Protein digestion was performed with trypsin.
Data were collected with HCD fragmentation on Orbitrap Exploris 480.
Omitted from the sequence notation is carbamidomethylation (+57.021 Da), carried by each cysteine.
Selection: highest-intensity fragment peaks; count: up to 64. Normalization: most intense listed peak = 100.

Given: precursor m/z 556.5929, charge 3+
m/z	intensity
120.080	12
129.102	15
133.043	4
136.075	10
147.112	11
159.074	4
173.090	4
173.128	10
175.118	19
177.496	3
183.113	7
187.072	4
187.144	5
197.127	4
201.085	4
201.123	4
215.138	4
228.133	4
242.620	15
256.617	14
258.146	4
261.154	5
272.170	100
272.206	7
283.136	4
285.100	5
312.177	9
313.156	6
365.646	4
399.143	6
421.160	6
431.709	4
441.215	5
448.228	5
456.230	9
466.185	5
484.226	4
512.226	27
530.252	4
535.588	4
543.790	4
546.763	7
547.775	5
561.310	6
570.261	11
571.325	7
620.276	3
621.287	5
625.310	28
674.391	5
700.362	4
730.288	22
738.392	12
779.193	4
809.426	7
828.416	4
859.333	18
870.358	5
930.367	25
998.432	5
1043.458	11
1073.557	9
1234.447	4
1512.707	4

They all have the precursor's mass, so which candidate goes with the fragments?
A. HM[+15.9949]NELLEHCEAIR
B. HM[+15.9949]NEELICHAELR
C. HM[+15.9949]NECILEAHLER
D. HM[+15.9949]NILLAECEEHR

Answer: D

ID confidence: 0.99
Ions assigned: 175.118 [y(1)], 312.177 [y(2)], 441.215 [y(3)], 570.261 [y(4)], 730.288 [y(5)], 365.646 [y(5)^2+], 859.333 [y(6)], 930.367 [y(7)], 1043.458 [y(8)], 285.100 [b(2)], 399.143 [b(3)], 512.226 [b(4)], 256.617 [b(4)^2+], 625.310 [b(5)], 313.156 [b(5)^2+], 738.392 [b(6)], 809.426 [b(7)], 421.160 [y(6)-H2O^2+], 448.228 [b(4)-CH4SO], 561.310 [b(5)-CH4SO], 674.391 [b(6)-CH4SO], 173.090 [internal AE-CO], 201.085 [internal AE], 228.133 [internal NI], 133.043 [imm(C(cam))]